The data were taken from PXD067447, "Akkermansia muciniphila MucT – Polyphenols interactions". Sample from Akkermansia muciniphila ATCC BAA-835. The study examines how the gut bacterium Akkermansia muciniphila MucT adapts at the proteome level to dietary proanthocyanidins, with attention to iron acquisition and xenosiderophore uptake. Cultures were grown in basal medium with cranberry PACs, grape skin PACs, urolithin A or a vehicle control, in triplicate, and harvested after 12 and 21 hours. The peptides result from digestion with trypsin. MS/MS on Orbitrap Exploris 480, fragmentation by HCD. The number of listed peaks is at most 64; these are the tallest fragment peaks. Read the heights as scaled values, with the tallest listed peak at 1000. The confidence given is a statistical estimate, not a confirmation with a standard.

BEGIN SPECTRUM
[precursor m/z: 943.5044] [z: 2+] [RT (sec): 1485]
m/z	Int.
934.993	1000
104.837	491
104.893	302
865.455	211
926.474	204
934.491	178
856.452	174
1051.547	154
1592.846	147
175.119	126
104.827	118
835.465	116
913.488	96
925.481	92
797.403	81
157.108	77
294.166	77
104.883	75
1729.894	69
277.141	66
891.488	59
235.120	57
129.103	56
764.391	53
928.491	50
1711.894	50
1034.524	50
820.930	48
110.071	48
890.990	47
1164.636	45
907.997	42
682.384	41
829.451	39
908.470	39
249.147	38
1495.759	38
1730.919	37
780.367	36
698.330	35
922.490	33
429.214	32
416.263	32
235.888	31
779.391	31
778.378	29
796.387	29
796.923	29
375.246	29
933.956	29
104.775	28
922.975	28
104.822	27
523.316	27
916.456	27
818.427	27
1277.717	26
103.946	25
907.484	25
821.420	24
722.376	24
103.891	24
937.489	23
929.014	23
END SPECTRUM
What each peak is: {"110.07": "imm. H", "157.11": "y(1)-H2O", "175.12": "y(1)", "235.12": "internal HP", "277.14": "b(2)-NH3", "294.17": "b(2)", "416.26": "y(4)", "429.21": "internal PSML", "722.38": "b(6)", "764.39": "b(13)^2", "796.92": "y(14)^2", "818.43": "b(7)-NH3", "820.93": "b(14)^2", "835.47": "b(7)", "856.45": "b(15)^2", "865.46": "y(15)^2", "934.49": "precursor-H2O^2", "934.99": "precursor-NH3^2", "1034.52": "y(9)-NH3", "1051.55": "y(9)", "1164.64": "y(10)", "1277.72": "y(11)", "1592.85": "y(14)", "1711.89": "b(15)", "1729.89": "y(15)"}
Peptide matches:
- RHPSMLIPNLC[+71.0371]HGLAR (70%)
- other (30%)